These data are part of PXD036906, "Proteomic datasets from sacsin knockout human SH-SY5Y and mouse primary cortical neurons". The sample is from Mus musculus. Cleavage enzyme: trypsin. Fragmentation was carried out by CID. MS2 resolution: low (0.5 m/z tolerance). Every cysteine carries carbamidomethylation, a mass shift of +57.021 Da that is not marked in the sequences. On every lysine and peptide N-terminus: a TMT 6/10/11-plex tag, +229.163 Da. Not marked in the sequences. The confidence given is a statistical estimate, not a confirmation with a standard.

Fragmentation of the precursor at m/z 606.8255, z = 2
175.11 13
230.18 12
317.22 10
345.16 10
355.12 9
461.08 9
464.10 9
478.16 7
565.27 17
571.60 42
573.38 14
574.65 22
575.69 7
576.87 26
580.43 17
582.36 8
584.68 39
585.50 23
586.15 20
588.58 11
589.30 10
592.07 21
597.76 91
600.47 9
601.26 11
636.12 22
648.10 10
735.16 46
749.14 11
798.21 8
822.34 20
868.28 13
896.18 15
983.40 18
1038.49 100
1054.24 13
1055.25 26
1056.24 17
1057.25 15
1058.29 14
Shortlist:
1) SFTAVSTDR: 99%
Molecular formula: C49[13C]4H86N13[15N]O18
Monoisotopic mass: 1211.6349 Da
Share of listed intensity explained: 47%
Cleavages seen: 7 of 8
From protein: Leucine-rich repeat LGI family member 2 (Lgi2, Q8K4Z0)
Residues the ladder does not order: T7-D8
Marked peaks: b8 (1038.49), precursor-H2O++ (597.76), b5 (735.16), b4 (636.12), b6 (822.34), b3 (565.27), y8 (896.18), y1 (175.11), y7 (749.14), y6 (648.10), b1 (317.22), b2 (464.10), y4-NH3 (461.08), y4 (478.16)